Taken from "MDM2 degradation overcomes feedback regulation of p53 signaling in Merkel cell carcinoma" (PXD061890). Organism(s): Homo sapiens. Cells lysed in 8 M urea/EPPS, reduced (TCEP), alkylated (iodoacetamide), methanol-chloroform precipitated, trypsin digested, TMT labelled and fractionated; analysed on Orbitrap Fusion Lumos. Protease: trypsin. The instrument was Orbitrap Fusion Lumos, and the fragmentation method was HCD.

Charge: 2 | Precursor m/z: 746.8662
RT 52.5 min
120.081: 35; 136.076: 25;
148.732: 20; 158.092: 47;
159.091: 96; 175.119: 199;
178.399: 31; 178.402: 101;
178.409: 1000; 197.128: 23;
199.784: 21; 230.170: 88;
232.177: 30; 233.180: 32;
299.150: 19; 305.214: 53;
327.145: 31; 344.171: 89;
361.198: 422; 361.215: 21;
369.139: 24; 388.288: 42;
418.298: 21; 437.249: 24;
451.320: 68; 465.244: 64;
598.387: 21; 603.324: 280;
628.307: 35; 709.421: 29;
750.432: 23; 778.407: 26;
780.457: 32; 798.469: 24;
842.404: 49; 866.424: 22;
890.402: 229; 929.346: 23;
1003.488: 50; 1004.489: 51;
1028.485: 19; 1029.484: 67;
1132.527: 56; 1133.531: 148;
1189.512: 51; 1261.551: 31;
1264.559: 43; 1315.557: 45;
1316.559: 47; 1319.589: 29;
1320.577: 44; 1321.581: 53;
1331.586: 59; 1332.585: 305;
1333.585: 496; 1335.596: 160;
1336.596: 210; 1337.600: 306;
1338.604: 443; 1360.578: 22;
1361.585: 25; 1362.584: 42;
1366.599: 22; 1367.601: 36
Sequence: [TMTpro]-C[Carbamidomethyl]YFDIEWR
Confidence in the match: very strong, 99%
Error: +2.5 ppm | Matched intensity: 28% | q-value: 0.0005 | From protein: Fascin (FSCN1, Q16658) | Position in protein: 334-341 | Species: Homo sapiens | Observed mass: 1491.718 Da | Termini: one end was not made by the enzyme
Marked peaks:
120.081: 35 <Imm-F>; 136.076: 25 <Imm-Y>;
148.732: 20 <n/a>; 158.092: 47 <y(1)-17>;
159.091: 96 <Imm-W>; 175.119: 199 <y(1)>;
178.399: 31 <n/a>; 178.402: 101 <n/a>;
178.409: 1000 <n/a>; 197.128: 23 <n/a>;
199.784: 21 <n/a>; 230.170: 88 <n/a>;
232.177: 30 <n/a>; 233.180: 32 <n/a>;
299.150: 19 <n/a>; 305.214: 53 <cleaved tag>;
327.145: 31 <n/a>; 344.171: 89 <y(2)-17>;
361.198: 422 <y(2)>; 361.215: 21 <n/a>;
369.139: 24 <n/a>; 388.288: 42 <n/a>;
418.298: 21 <n/a>; 437.249: 24 <a(1)>;
451.320: 68 <n/a>; 465.244: 64 <b(1)>;
598.387: 21 <n/a>; 603.324: 280 <y(4)>;
628.307: 35 <b(2)>; 709.421: 29 <n/a>;
750.432: 23 <n/a>; 778.407: 26 <n/a>;
780.457: 32 <n/a>; 798.469: 24 <n/a>;
842.404: 49 <n/a>; 866.424: 22 <n/a>;
890.402: 229 <b(4)>; 929.346: 23 <n/a>;
1003.488: 50 <b(5)>; 1004.489: 51 <b(5) isotope>;
1028.485: 19 <y(7)>; 1029.484: 67 <n/a>;
1132.527: 56 <b(6)>; 1133.531: 148 <n/a>;
1189.512: 51 <n/a>; 1261.551: 31 <n/a>;
1264.559: 43 <n/a>; 1315.557: 45 <n/a>;
1316.559: 47 <n/a>; 1319.589: 29 <n/a>;
1320.577: 44 <n/a>; 1321.581: 53 <n/a>;
1331.586: 59 <n/a>; 1332.585: 305 <n/a>;
1333.585: 496 <n/a>; 1335.596: 160 <n/a>;
1336.596: 210 <n/a>; 1337.600: 306 <n/a>;
1338.604: 443 <n/a>; 1360.578: 22 <n/a>;
1361.585: 25 <n/a>; 1362.584: 42 <n/a>;
1366.599: 22 <n/a>; 1367.601: 36 <n/a>